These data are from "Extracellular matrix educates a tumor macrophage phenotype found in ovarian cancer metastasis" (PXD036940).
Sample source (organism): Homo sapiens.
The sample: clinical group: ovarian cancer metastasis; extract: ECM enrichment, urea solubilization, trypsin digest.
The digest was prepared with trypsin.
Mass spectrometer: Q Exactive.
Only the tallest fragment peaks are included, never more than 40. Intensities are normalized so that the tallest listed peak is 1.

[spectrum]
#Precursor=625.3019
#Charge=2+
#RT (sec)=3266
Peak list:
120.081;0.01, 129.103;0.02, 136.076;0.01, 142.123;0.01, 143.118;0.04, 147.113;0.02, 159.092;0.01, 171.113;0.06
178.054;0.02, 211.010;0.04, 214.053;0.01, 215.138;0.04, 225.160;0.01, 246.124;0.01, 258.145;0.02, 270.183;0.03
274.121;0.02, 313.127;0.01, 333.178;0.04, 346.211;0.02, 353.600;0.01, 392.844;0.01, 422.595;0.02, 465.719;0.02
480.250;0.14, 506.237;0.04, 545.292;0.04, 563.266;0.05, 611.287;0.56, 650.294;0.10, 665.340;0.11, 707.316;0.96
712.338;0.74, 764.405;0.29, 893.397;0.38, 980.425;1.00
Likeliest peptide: GIVSWGSGC[+57.0215]AQK
ID confidence: firm
Competing matches: none
Modified residues: carbamidomethylation on C9
Molecular formula: C53H84N16O17S
Calculated monoisotopic mass: 1248.5921 Da
Precursor error: -2.3 ppm
Share of listed intensity explained: 56%
Bonds covered: 9 of 11
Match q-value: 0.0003
Source protein: Serine protease 1 (PRSS1, P00760)
Species: Bos taurus
Precursor neutral mass: 1248.589 Da
Termini: one end was not made by the enzyme
Residues whose order the peaks leave open: G1-I2, A10-Q11
Identified fragments:
ion	m/z
y1 +K	147.113
y3 +AQ	346.211
y4 +C[+57.0215]	506.237
y5 +G	563.266
y6 +S	650.294
y7 +G	707.316
y8 +W	893.397
y9 +S	980.425
b2 +GI	171.113
b3 +V	270.183
y1-H2O	129.103
y2-NH3	258.145
a2	143.118
internal-SW-CO	246.124
internal-SW	274.121
imm W	159.092